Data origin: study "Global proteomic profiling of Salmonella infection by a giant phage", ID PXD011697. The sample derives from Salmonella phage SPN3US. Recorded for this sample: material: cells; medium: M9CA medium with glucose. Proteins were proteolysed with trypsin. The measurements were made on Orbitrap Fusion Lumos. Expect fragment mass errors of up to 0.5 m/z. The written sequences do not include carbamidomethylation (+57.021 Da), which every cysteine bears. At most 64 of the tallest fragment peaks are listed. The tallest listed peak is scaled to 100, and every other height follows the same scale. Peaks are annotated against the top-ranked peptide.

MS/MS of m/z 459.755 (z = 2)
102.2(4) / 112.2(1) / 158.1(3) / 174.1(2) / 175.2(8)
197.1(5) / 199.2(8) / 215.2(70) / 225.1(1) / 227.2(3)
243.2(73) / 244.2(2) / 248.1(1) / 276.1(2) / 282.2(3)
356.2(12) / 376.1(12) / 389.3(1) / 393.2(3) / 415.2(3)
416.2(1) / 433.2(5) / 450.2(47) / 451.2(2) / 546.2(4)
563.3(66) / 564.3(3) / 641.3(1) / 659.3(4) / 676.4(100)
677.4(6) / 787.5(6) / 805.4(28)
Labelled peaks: {"y(1)-NH3": 158.1, "y(1)": 175.2, "a(2)": 215.2, "b(2)": 243.2, "y(4)²⁺": 282.2, "b(3)": 356.2, "y(2)-NH3": 376.1, "y(2)": 393.2, "y(3)-NH3": 433.2, "y(3)": 450.2, "y(4)-NH3": 546.2, "y(4)": 563.3, "y(4) isotope": 564.3, "y(5)-NH3": 659.3, "y(5)": 676.4, "y(5) isotope": 677.4, "y(6)-H2O": 787.5, "y(6)": 805.4}
Likeliest peptide: LELLGW[Dioxidation]R
Match probability: 90%
PTMs: dioxidation on W6
Chemical formula: C42H67N11O12
Theoretical neutral mass: 917.4971 Da
Share of listed intensity explained: 92%
Bond coverage: 6 of 6
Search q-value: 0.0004
Protein: Putative major capsid protein (SPN3US_0075, G5DEG8)
Protein positions: 430-436
Measured neutral mass: 917.495 Da
Residues whose order the peaks leave open: none